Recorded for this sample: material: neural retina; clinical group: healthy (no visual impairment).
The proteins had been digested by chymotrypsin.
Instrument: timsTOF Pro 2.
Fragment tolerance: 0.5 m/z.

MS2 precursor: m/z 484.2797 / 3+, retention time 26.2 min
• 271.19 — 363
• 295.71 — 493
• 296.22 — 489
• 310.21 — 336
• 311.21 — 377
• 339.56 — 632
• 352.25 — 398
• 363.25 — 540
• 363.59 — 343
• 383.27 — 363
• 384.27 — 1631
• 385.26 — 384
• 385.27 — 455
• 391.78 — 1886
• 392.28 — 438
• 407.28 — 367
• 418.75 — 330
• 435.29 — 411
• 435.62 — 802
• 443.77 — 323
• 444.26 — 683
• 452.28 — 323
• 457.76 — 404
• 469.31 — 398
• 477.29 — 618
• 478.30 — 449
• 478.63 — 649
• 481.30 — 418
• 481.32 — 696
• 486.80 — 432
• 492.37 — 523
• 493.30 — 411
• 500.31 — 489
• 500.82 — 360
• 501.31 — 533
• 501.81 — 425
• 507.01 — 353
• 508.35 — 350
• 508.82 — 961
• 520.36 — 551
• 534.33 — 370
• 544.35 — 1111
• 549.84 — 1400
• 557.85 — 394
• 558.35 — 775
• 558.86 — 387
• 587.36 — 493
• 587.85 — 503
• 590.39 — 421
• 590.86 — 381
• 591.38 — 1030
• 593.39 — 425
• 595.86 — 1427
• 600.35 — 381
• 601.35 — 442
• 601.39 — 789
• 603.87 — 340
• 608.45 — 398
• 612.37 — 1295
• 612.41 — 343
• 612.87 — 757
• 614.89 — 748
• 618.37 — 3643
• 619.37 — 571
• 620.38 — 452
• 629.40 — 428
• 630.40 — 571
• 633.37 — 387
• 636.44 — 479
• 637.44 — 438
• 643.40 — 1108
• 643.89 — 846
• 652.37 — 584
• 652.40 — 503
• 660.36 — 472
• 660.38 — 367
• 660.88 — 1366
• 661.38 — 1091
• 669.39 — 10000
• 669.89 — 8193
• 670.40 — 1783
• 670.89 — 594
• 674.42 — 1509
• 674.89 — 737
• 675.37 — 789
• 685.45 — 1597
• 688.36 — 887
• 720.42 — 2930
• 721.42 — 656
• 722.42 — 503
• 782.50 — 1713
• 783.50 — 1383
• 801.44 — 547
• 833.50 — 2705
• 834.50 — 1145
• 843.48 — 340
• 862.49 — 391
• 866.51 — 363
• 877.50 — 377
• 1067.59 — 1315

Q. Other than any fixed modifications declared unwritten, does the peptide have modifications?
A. No, there is none to report.

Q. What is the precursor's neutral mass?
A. 1449.817 Da, which is the difference m/z − 1.00728 multiplied by 3.

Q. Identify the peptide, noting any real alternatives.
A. INRPHLERVLGF
Confidence: 99%

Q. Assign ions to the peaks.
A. [(384.27, "b3"), (385.26, "b3 isotope"), (435.29, "y4"), (481.32, "b4"), (508.82, "b8++"), (534.33, "y9++"), (591.38, "y5"), (600.35, "b5-H2O"), (601.35, "b5-NH3"), (612.37, "y10++"), (618.37, "b5"), (619.37, "b5 isotope"), (643.40, "b11++"), (669.39, "y11++"), (720.42, "y6"), (721.42, "y6 isotope"), (833.50, "y7"), (834.50, "y7 isotope"), (1067.59, "y9")]

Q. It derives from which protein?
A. 4-trimethylaminobutyraldehyde dehydrogenase (ALDH9A1, P49189), residues 331 to 342.

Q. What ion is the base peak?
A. The signal at m/z 669.39 is annotated y11++: the last 11 residues (NRPHLERVLGF), charge 2+.

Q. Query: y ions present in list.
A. y4, y5, y6, y7, y9, y10 and y11.

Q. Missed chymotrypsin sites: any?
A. 2, located after L6 and L10.